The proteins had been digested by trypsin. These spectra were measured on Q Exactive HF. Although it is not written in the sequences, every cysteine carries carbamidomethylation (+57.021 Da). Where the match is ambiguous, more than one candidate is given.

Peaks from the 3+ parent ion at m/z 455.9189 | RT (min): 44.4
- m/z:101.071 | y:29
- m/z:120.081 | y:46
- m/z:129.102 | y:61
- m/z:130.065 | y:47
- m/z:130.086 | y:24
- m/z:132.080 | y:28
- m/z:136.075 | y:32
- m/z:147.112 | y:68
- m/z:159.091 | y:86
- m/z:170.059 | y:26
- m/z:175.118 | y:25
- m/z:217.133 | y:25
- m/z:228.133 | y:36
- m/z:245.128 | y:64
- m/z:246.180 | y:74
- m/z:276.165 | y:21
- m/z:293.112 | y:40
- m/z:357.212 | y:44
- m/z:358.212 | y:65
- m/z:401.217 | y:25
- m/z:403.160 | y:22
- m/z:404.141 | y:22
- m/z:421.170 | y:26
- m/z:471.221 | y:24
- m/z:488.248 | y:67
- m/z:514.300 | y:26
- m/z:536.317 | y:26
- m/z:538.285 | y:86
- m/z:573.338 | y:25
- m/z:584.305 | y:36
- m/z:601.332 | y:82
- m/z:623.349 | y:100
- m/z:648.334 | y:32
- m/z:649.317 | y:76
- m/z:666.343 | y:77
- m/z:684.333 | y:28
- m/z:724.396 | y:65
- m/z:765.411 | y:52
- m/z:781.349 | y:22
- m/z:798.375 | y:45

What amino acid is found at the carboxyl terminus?
Lysine [K].

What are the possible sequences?
* DKPFIVQYEVK	high

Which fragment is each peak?
mz,ion
538.285,y4
601.332,b5
666.343,y5
649.317,y5-NH3
246.180,y2
147.112,y1
488.248,b4
358.212,int PFI
245.128,int PF
129.102,y1-H2O
765.411,y6
120.081,immonium F
357.212,y3-H2O
293.112,int YE
584.305,b5-NH3
228.133,int VQ
648.334,y5-H2O
136.075,immonium Y
101.071,immonium Q
421.170,int QYE
573.338,a5
217.133,int PF-CO
130.086,y1-NH3
471.221,b4-NH3
403.160,int QYE-H2O

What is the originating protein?
Calnexin-like (LOC116292589, A0A6P8HHA9, Actinia tenebrosa), residues 159 to 169.

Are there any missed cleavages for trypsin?
None.

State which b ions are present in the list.
b4 and b5.